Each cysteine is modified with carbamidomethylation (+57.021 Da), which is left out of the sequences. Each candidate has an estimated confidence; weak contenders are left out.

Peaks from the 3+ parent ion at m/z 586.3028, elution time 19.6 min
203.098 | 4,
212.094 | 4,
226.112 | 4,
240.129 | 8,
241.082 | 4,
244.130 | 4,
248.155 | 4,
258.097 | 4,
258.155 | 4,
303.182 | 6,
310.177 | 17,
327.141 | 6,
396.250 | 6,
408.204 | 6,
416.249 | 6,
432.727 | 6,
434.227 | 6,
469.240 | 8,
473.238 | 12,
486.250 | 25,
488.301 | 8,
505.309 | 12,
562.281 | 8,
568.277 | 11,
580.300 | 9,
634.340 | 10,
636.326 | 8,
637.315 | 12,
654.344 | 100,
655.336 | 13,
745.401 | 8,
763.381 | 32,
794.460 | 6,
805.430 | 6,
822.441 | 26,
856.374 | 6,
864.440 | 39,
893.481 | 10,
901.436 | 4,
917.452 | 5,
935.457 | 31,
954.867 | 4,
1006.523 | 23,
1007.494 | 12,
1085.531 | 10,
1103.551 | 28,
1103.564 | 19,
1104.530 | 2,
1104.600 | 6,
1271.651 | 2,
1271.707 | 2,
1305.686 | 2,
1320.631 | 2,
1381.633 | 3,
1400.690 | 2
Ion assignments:
y5	634.340
y6 +E	763.381
y7 +T	864.440
y7^2	432.727
y8 +A	935.457
y9 +A	1006.523
y10 +P	1103.564
y12 +PA	1271.651
y12^2	636.326
y13 +E	1400.690
b4	486.250
b6 +PA	654.344
b8 +PA	822.441
b9 +A	893.481
b11^2 +TE	562.281
b13 +EE	1381.633
y8-H2O	917.452
y10-H2O	1085.531
b6-NH3	637.315
precursor-H2O^3	580.300
int AAT	244.130
Best candidate: KVEEPAPAATEEEKTK (prob. 99%)
Calculated monoisotopic mass: 1755.8891 Da
Error: -1.4 ppm
Intensity explained: 61%
Bonds covered: 9 of 15
Source protein: S100 calcium binding protein U (GSONMT00064277001, A0A060VP17)
Residues: 153-168
Taxon: Oncorhynchus mykiss

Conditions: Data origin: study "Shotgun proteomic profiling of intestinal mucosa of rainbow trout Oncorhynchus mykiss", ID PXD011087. Sample: Oncorhynchus mykiss. Sample conditions: material: posterior intestinal mucosa; treatment: Yersinia ruckeri biotype 1 (CSF007-82) bath exposure; time: 3 days post exposure; extract: FASP tryptic digest. Digestion protease: trypsin. MS instrument: TripleTOF 5600.